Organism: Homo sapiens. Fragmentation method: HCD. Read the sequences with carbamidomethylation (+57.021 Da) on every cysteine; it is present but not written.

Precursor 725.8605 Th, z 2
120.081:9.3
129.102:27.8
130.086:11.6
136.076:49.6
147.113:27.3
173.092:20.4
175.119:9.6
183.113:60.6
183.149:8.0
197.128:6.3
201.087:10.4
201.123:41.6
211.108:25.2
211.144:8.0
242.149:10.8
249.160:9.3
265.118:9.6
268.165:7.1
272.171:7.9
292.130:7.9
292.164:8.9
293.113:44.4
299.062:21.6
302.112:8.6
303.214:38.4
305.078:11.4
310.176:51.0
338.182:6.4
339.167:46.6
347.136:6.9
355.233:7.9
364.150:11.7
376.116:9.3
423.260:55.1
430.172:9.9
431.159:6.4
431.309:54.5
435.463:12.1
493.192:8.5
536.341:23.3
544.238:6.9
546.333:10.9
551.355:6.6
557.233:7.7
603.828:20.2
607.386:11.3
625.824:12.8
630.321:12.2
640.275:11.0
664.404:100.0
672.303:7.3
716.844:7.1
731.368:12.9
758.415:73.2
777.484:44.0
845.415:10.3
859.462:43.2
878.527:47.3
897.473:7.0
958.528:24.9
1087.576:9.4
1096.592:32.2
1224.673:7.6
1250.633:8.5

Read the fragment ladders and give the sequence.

The 2+ precursor ion, m/z 725.8605, has neutral mass 1449.706 Da.

From the C-terminus, the y series, with water plus one proton (19.018) as its origin:
y1 147.113: +128.095 = K
y2 303.214: +156.101 = R
y3 431.309: +128.095 = K
y4 546.333: +115.024 = D
y6 758.415: +212.082 = a gap (could be D + P, in either order)
y7 859.462: +101.047 = T
y8 958.528: +99.066 = V
y9 1087.576: +129.048 = E
y10 1250.633: +163.057 = Y
Interval from the last y ion to the full peptide (MH+): 200.08 = a gap (could be A + E, in either order)

b ions: N-terminus first, starting mass one proton (1.007):
b2 201.087: +200.080 = a gap (could be A + E, in either order)
b3 364.150: +163.063 = Y
b4 493.192: +129.042 = E

The steps fix {200.080}YEVT{212.082}DKRK, where a mass stands for residues that they leave open.

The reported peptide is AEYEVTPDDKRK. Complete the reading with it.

200.080: AE, 200.080 by calculation
212.082: PD, 212.080 by calculation
Calculated mass 1449.710 Da; observed 1449.706 Da.

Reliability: very high, 99%
Fragment matches: y1 147.113 | y2 303.214 | y3 431.309 | y4 546.333 | y6 758.415 | y7 859.462 | y8 958.528 | y9 1087.576 | y10 1250.633 | y10++ 625.824 | b2 201.087 | b3 364.150 | b4 493.192 | y1-H2O 129.102 | y1-NH3 130.086 | a2 173.092 | imm(Y) 136.076